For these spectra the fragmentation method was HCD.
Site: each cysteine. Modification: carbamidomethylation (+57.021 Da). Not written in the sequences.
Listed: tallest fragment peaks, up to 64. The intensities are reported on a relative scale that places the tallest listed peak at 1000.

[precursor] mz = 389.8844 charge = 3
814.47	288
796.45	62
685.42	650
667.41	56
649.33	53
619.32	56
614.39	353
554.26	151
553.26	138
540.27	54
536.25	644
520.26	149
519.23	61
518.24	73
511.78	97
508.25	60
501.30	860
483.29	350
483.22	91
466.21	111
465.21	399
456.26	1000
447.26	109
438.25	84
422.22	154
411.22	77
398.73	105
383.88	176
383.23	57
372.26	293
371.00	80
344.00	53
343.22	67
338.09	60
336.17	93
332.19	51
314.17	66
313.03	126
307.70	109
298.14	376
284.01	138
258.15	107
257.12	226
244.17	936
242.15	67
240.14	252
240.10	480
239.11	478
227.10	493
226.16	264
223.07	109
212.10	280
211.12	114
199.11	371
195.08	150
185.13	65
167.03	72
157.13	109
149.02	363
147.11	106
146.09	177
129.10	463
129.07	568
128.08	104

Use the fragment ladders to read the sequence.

The neutral mass is 1166.631 Da for the 3+ precursor at m/z 389.8844.

Starting from water plus a proton (19.018), the y series reads from the C-terminus:
y1 147.11: +128.09 = K
y2 244.17: +97.06 = P
y3 372.26: +128.09 = K
y4 501.30: +129.04 = E
y5 614.39: +113.09 = L/I
y6 685.42: +71.03 = A
y7 814.47: +129.05 = E
Remainder from the last y ion to MH+: 353.17 = a gap, not read here

Start at 1.007 (a proton) and follow the b series from the N-terminus:
b2 257.12: +256.11 = possibly Q + Q
b4 483.22: +226.10 = tentatively E + P, order unknown
b5 554.26: +71.04 = A

Across the two ladders, b 257.12 to the complement of y 814.47: 97.06 = P

These singly charged ions give only part of the sequence: (256.11 Da)PEALEKPK. Leu and Ile weigh the same, so both are written L.

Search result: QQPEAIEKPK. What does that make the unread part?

- QQ: calculated 256.117, observed 256.11
Peptide mass: 1166.630 Da (calculated).

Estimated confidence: 99%
Assignments: y1-H2O+ at 129.10 | y1+ at 147.11 | internal-AI-CO at 157.13 | internal-AI at 185.13 | internal-PE-CO at 199.11 | y2-H2O+ at 226.16 | internal-PE at 227.10 | b2-H2O+ at 239.11 | b2-NH3+ at 240.10 | internal-EK-H2O at 240.14 | y4-H2O++ at 242.15 | y2+ at 244.17 | b2+ at 257.12 | internal-EK at 258.15 | internal-PEA at 298.14 | y5++ at 307.70 | internal-EAI at 314.17 | b3-H2O+ at 336.17 | y6++ at 343.22 | y3+ at 372.26 | precursor-H2O+++ at 383.88 | y7-H2O++ at 398.73 | internal-PEAI at 411.22 | y8-H2O++ at 447.26 | y8++ at 456.26 | b4-H2O+ at 465.21 | b4+ at 483.22 | y4-H2O+ at 483.29 | y4+ at 501.30 | y9-NH3++ at 511.78 | b5-H2O+ at 536.25 | internal-PEAIE at 540.27 | b5+ at 554.26 | y5+ at 614.39 | b6-H2O+ at 649.33 | y6-H2O+ at 667.41 | y6+ at 685.42 | y7-H2O+ at 796.45 | y7+ at 814.47